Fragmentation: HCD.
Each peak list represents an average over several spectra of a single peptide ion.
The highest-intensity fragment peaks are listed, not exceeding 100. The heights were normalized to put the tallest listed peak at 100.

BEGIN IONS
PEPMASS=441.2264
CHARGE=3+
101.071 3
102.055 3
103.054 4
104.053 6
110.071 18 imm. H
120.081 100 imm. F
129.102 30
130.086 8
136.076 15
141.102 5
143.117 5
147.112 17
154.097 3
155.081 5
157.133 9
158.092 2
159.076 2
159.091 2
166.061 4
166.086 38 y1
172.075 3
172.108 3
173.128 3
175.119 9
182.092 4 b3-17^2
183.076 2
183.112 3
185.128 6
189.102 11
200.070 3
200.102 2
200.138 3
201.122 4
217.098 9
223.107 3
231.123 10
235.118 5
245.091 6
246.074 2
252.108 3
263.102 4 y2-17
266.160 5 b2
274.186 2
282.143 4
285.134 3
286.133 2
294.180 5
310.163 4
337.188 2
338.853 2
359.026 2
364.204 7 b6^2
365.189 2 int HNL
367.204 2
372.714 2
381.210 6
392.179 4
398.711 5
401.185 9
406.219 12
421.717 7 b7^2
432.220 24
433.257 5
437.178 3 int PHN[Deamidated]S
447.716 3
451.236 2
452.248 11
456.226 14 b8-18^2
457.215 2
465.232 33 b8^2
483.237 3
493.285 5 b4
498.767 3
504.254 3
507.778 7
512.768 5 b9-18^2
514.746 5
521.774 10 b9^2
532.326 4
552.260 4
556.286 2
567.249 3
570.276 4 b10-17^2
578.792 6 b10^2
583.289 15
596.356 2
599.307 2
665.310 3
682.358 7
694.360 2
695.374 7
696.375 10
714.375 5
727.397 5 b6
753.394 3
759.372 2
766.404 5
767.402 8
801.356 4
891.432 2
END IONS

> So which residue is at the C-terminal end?
It is phenylalanine (F).

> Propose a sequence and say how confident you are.
KHNLPHN[Deamidated]SLNF (confidence 95%)

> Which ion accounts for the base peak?
What appears at m/z 120.081 is imm. F, namely the immonium ion of phenylalanine.